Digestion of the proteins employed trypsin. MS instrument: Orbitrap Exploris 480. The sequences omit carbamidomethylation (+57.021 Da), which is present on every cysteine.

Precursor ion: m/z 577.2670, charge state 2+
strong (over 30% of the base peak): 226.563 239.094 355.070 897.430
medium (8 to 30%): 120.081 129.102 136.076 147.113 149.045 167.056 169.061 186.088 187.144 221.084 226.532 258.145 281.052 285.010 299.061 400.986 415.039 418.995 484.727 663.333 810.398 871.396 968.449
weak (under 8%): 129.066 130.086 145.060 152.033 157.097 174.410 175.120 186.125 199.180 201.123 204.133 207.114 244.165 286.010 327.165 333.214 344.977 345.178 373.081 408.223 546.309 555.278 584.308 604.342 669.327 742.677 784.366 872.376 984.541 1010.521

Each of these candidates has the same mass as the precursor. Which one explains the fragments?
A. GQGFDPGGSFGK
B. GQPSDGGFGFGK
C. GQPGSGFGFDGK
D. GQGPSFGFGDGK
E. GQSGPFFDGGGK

B; GQPSDGGFGFGK. Count of matched b and y ions: 5 for A, 9 for B, 6 for C, 5 for D and 5 for E.

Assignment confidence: firm
Peaks accounted for:
120.081: imm. F
129.102: y1-H2O
130.086: y1-NH3
147.113: y1
169.061: b2-NH3
186.088: b2
186.125: y2-H2O
204.133: y2
408.223: y4
484.727: y10^2
669.327: y7
784.366: y8
871.396: y9
968.449: y10